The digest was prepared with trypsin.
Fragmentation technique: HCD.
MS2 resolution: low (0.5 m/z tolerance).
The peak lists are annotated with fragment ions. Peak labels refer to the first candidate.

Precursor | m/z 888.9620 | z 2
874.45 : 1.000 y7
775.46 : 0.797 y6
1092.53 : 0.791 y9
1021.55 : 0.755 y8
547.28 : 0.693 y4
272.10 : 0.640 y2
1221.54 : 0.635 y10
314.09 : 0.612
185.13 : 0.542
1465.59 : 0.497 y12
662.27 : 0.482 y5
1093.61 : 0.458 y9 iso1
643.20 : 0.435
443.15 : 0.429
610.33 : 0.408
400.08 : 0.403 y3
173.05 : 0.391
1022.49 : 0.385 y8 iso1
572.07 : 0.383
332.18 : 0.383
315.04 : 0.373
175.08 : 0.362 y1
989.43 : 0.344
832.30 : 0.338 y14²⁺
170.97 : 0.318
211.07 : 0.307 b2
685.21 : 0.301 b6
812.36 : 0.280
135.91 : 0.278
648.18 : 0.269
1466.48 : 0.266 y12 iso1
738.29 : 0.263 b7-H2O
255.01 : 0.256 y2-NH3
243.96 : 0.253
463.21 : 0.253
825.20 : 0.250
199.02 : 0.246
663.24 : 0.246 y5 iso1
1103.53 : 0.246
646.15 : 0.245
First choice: LPTDEEAFVIDFKPR
Reliability: 99%
Other contenders: none in contention
Mods: none
Error: +0.0 ppm
Intensity explained: 59%
Backbone bonds with an ion: 13 of 14
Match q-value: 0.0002